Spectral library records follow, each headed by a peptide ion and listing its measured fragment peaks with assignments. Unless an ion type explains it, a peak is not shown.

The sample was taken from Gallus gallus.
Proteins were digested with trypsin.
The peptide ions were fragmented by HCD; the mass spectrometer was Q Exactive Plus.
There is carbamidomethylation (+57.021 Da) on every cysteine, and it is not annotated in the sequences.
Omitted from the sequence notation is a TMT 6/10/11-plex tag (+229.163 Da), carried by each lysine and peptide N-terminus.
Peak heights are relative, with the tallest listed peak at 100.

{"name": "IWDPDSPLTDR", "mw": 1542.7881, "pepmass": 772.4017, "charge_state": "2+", "mzs": [112.087, 158.092, 175.119, 183.148, 211.143, 230.170, 273.119, 300.117, 315.258, 343.253, 374.166, 391.193, 427.217, 501.335, 529.331, 584.306, 601.333, 644.358, 670.349, 671.337, 688.360, 763.387, 856.434, 883.413, 900.439, 925.453, 943.466, 1015.463, 1153.607, 1201.543, 1369.670], "intensities": [4, 6, 53, 4, 3, 68, 5, 4, 28, 38, 4, 3, 3, 3, 12, 3, 9, 97, 5, 3, 78, 3, 31, 4, 100, 4, 9, 4, 3, 14, 7], "assignment": ["imm R-NH3", "y1-NH3", "y1", "PL-CO internal", "PL internal", "cleaved tag", "y2-NH3", "PDS internal", "a1", "b1", "y3-NH3", "y3", "PLTD internal", "a2", "b2", "y5-NH3", "y5", "b3", "y6-H2O", "y6-NH3", "y6", "precursor-H2O^2+", "b5", "y8-NH3", "y8", "b6-H2O", "b6", "y9", "b8", "y10", "b10"]}
Probability: 99%

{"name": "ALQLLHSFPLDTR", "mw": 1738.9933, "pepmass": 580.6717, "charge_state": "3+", "mzs": [110.071, 120.081, 158.092, 175.118, 207.087, 225.098, 230.169, 251.150, 258.155, 259.139, 273.213, 276.166, 301.206, 326.170, 374.167, 386.294, 414.289, 453.290, 473.235, 477.741, 486.746, 487.800, 496.808, 504.276, 514.353, 542.348, 561.334, 574.670, 584.301, 601.328, 627.440, 655.432, 723.918, 740.520, 748.394, 768.515, 835.428, 954.484], "intensities": [87, 3, 5, 12, 5, 9, 5, 3, 2, 7, 2, 100, 6, 13, 2, 2, 14, 13, 2, 4, 5, 19, 14, 2, 7, 60, 8, 3, 5, 22, 9, 53, 4, 5, 14, 43, 38, 2], "assignment": ["imm H", "imm F", "y1-NH3", "y1", "HS-H2O internal", "HS internal", "cleaved tag", "LH internal", "y2-H2O", "y2-NH3", "a1", "y2", "b1", "PLD internal", "y3-NH3", "a2", "b2", "b6^2+", "FPLD internal", "y8-H2O^2+", "y8^2+", "b7-H2O^2+", "b7^2+", "y4", "a3", "b3", "b8-H2O^2+", "precursor-H2O^3+", "y5-NH3", "y5", "a4", "b4", "b11-H2O^2+", "a5", "y6", "b5", "y7", "y8-H2O"]}
Probability: 99%

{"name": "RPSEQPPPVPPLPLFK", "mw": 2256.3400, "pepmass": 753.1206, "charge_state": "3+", "mzs": [120.080, 167.117, 183.149, 195.112, 211.143, 230.169, 294.179, 308.196, 350.202, 367.243, 376.274, 386.266, 391.232, 414.231, 454.243, 462.757, 502.769, 511.283, 520.837, 523.342, 559.809, 609.343, 657.871, 699.394, 733.478, 799.461, 810.425, 827.454, 846.564, 943.616, 1040.666, 1189.685, 1217.677], "intensities": [6, 5, 19, 15, 16, 17, 4, 23, 4, 24, 25, 5, 7, 13, 4, 62, 4, 75, 88, 32, 31, 36, 7, 7, 100, 5, 6, 19, 12, 24, 35, 77, 37], "assignment": ["imm F", "PP-CO internal", "PL-CO internal", "PP internal", "PL internal", "cleaved tag", "PPV internal", "PPL internal", "b4^2+", "y4^2+", "y1", "b1", "PPPV internal", "b5^2+", "b6-NH3^2+", "b6^2+", "b7-NH3^2+", "b7^2+", "y7^2+", "y2", "b8^2+", "b9^2+", "b10^2+", "b4", "y4", "a5", "b5-NH3", "b5", "y5", "y6", "y7", "a9", "b9"]}
Probability: 99%